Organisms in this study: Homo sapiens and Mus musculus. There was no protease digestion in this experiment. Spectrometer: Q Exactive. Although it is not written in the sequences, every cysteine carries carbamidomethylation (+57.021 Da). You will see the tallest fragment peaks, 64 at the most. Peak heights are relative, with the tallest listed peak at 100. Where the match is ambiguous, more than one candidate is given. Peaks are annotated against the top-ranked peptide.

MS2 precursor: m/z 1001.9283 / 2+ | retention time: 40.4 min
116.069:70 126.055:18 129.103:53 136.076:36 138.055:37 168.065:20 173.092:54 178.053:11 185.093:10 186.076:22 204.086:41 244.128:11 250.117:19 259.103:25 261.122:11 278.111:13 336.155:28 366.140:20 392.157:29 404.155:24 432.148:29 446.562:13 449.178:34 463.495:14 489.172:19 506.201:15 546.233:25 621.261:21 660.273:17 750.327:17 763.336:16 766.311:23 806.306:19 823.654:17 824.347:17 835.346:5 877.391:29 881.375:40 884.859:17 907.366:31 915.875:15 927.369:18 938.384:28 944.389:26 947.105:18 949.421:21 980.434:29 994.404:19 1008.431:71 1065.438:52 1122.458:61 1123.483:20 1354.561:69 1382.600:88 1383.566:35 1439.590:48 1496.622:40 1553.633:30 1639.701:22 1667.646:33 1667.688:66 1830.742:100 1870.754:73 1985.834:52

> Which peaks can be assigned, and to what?
116.069: y1, 173.092: y2, 336.155: y3, 621.261: y7, 881.375: y9, 938.384: y10, 259.103: b3, 763.336: b8, 877.391: b9, 1008.431: b10, 1065.438: b11, 1122.458: b12, 1382.600: b14, 1439.590: b15, 1496.622: b16, 1553.633: b17, 1667.688: b18, 1830.742: b19, 915.875: b19++, 944.389: b20++, 949.421: y20-H2O++, 907.366: b19-NH3++, 1870.754: b20-NH3, 980.434: a10, 1639.701: a18, 250.117: int(NY-CO), 261.122: int(PY), 278.111: int(NY), 392.157: int(GGNY), 136.076: imm. Y

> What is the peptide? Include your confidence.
{"SGNFGGSRNMGGPYGGGNYGP": "99%"}

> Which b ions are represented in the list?
b3, b8, b9, b10, b11, b12, b14, b15, b16, b17, b18, b19 and b20.

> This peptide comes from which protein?
Heterogeneous nuclear ribonucleoproteins A2/B1 (HNRNPA2B1, P22626, Homo sapiens), residues 318 to 338 (shared; other genes: 1).

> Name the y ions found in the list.
y1, y2, y3, y7, y9 and y10.

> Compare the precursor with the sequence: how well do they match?
The m/z calculates to 1001.9267, so the error is +1.6 ppm.